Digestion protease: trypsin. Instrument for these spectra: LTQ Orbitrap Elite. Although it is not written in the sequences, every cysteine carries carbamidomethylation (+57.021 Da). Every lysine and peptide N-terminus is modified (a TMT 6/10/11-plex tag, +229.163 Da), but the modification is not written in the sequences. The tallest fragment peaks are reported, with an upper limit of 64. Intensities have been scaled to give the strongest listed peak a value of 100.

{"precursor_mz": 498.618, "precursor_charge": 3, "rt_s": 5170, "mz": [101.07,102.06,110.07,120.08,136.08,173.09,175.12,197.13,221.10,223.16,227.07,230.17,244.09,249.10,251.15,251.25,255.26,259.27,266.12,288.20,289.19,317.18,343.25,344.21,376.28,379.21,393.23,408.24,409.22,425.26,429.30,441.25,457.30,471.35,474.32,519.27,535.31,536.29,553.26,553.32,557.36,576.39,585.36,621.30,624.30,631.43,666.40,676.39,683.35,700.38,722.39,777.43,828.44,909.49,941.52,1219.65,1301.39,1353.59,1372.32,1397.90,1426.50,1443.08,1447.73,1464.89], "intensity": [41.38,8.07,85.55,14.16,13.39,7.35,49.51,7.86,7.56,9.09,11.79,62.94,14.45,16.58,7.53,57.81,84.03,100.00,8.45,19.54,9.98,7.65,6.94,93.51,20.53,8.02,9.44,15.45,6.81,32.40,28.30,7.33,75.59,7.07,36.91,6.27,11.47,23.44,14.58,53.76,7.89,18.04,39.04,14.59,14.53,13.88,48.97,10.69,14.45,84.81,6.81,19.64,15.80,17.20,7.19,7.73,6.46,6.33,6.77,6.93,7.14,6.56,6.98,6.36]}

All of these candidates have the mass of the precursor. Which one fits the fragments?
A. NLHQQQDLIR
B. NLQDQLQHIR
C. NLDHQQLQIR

B; NLQDQLQHIR. Matches among the b and y ions: 4 for A, 12 for B and 5 for C.

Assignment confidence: 0.99
Fragment ions: 101.07 -> imm Q | 110.07 -> imm H | 175.12 -> y1 | 223.16 -> int HI-CO | 230.17 -> tag ion | 244.09 -> int QD | 251.15 -> int HI | 266.12 -> int QH | 288.20 -> y2 | 344.21 -> b1 | 379.21 -> int LQH | 408.24 -> y3-NH3 | 425.26 -> y3 | 429.30 -> a2 | 457.30 -> b2 | 535.31 -> y4-H2O | 536.29 -> y4-NH3 | 553.32 -> y4 | 557.36 -> a3 | 585.36 -> b3 | 666.40 -> y5 | 683.35 -> b4-NH3 | 700.38 -> b4 | 777.43 -> y6-NH3 | 828.44 -> b5 | 909.49 -> y7 | 941.52 -> b6